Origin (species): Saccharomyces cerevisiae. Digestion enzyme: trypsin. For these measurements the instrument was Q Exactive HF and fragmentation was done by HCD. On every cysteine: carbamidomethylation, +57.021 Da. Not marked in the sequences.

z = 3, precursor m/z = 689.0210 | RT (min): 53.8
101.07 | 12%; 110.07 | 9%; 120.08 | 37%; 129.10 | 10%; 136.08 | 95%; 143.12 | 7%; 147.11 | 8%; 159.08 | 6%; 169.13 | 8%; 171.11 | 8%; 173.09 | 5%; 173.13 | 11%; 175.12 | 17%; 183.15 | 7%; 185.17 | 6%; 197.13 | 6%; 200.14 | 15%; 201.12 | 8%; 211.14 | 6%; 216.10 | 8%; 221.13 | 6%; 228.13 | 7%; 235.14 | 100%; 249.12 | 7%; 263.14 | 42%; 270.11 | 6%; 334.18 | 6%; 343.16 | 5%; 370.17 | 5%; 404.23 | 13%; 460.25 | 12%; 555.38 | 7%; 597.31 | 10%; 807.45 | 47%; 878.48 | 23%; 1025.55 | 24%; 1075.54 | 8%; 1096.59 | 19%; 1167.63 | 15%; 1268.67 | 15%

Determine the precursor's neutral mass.
2064.041 Da [(m/z − 1.00728) × 3].

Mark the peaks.
175.12 y(1)+; 460.25 y(4)+; 597.31 y(5)+; 807.45 y(7)+; 404.23 y(7)++; 878.48 y(8)+; 1025.55 y(9)+; 1096.59 y(10)+; 1167.63 y(11)+; 1268.67 y(12)+; 263.14 b(2)+; 334.18 b(3)+; 235.14 a(2)+; 143.12 int(VA-CO); 159.08 int(AS); 171.11 int(VA); 173.09 int(TA); 183.15 int(PL-CO); 211.14 int(PL); 216.10 int(SQ); 221.13 int(TF-CO); 249.12 int(TF); 101.07 imm Q; 110.07 imm H; 120.08 imm F; 136.08 imm Y

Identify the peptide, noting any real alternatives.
{"YVASQTFTAAFAPLHGLDR": "99%"}